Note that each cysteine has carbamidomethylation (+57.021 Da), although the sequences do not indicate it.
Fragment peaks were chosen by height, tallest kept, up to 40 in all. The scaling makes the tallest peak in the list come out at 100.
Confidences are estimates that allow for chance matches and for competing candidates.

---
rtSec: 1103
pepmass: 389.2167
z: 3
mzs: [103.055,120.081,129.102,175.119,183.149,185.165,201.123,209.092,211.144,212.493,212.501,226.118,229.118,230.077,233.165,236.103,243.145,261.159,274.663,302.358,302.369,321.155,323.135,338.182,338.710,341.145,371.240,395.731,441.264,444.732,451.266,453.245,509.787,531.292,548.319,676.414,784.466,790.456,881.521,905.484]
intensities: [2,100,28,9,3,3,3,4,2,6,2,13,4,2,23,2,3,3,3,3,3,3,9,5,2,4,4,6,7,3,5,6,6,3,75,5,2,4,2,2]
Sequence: FLDNKPIYR
Confidence: 0.99
Molecular formula: C55H84N14O14 | Calculated monoisotopic mass: 1164.6291 Da | Precursor mass error: -0.7 ppm | Bond coverage: 8 of 8 | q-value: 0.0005 | Organism: Legionella pneumophila | Measured neutral mass: 1164.628 Da
Interpreted peaks:
175.12	y1
338.18	y2
451.27	y3
548.32	y4
274.66	y4²⁺
676.41	y5
338.71	y5²⁺
790.46	y6
395.73	y6²⁺
905.48	y7
453.25	y7²⁺
509.79	y8²⁺
261.16	b2
321.16	y2-NH3
531.29	y4-NH3
444.73	y7-NH3²⁺
233.17	a2
183.15	int. PI-CO
201.12	int. LD-CO
211.14	int. PI
229.12	int. LD
230.08	int. DN
243.15	int. NK
120.08	immonium F

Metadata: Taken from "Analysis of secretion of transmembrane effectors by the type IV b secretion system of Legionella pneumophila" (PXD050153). Organism(s): Legionella pneumophila. The protein sample was treated with trypsin for digestion. For these measurements the instrument was Q Exactive and fragmentation was done by HCD.